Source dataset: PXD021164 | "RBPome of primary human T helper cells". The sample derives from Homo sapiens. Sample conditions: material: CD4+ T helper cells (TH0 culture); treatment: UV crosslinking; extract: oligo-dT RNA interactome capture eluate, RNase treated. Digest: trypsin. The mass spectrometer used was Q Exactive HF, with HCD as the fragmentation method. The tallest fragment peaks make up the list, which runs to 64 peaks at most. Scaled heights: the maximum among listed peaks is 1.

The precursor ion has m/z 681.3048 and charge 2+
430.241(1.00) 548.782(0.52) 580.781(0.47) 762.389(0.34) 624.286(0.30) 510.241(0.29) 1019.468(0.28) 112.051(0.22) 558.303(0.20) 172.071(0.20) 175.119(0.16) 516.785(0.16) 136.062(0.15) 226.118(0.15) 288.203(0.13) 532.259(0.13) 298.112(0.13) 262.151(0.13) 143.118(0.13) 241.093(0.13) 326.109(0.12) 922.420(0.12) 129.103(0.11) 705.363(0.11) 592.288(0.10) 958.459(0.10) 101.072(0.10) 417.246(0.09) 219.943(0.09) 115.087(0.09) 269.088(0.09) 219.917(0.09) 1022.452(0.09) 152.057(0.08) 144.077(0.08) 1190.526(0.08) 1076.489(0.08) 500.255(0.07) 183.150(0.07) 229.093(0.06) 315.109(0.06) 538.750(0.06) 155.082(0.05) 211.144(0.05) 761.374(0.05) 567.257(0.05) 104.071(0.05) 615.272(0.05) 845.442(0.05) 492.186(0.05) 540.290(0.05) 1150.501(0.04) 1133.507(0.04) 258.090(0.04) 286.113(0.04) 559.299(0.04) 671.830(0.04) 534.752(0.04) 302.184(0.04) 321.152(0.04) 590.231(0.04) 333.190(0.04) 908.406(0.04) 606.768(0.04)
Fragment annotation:
Imm-Q 101.072
a(2) 144.077
int. GP 155.082
b(2) 172.071
y(1) 175.119
int. QP 226.118
b(3) 229.093
int. PC[Carbamidomethyl] 258.090
y(2) 262.151
b(4) 286.113
y(3) 333.190
y(4) 430.241
y(9)++ 510.241
y(10)++ 538.750
y(5)-H2O 540.290
y(5) 558.303
y(11)++ 567.257
y(13)-H2O++ 615.272
y(13)++ 624.286
y(6) 705.363
y(7) 762.389
y(8) 922.420
y(9) 1019.468
y(10) 1076.489
y(11) 1133.507
y(12) 1190.526
Candidates, best first:
1) [Carbamidomethyl]-GGGGGPC[Carbamidomethyl]GFQPASR (0.80)
Observed mass: 1360.595 Da